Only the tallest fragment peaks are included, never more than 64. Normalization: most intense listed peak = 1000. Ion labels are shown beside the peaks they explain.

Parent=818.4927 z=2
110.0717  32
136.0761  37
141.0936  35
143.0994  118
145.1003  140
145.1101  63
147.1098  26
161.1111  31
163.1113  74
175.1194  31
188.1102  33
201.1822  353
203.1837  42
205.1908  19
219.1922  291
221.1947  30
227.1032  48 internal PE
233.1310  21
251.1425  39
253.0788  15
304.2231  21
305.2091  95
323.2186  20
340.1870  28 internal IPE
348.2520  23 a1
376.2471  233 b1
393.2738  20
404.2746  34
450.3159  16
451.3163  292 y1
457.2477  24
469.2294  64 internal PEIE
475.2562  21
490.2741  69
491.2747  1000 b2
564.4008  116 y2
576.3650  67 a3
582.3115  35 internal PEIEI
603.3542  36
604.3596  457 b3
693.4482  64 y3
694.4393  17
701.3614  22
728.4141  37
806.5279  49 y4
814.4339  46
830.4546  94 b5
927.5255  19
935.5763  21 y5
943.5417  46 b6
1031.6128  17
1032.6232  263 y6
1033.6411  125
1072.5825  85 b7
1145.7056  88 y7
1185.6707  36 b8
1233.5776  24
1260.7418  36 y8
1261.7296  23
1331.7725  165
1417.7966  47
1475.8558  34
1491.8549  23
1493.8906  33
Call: [iTRAQ8plex]-ADIPEIEIK[iTRAQ8plex]
Match confidence: secure
Formula: C60[13C]14H126N16[15N]2O22
Calculated monoisotopic mass: 1634.9704 Da
Precursor mass error: +0.2 ppm
Share of listed intensity explained: 57%
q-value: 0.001
Measured neutral mass: 1634.971 Da
Order not shown by the fragments: none

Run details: The sample derives from Penaeus vannamei. Conditions of this sample: material: hepatopancreas; treatment: white spot syndrome virus infection; time: 12 h post infection. The protease here was trypsin. For these measurements the instrument was Q Exactive HF.